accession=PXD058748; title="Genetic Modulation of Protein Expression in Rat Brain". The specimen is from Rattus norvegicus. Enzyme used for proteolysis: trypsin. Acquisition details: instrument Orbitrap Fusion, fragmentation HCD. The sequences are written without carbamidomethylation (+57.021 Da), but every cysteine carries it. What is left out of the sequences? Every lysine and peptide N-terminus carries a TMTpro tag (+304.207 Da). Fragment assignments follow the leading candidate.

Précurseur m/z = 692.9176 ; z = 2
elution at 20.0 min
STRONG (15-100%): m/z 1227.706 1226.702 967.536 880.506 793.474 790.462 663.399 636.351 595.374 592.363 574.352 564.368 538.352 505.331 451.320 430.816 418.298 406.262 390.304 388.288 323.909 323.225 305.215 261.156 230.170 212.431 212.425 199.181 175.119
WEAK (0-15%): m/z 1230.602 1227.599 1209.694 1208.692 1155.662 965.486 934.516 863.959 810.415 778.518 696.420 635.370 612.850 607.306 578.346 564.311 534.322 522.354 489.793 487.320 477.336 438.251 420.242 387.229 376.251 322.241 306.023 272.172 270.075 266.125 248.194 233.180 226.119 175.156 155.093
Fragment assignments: 451.320 y1 +K, 538.352 y2 +S, 595.374 y3 +G, 696.420 y4 +T, 793.474 y5 +P, 880.506 y6 +S, 967.536 y7 +S, 418.298 b1 +I, 505.331 b2 +S, 592.363 b3 +S, 790.462 b5 +PT, 934.516 b7 +GS, 578.346 y3-NH3, 487.320 b2-H2O, 574.352 b3-H2O, 390.304 a1, 477.336 a2, 564.368 a3, 305.215 cleaved tag
Proposed sequence: ISSPTGSK, probability 0.99
Mods: only the fixed ones
Precursor mass error: -0.9 ppm
Intensity explained: 45%
From protein: Prohibitin-2 (Phb2, Q5XIH7)
Position in protein: 90-97
Order taken from the database: none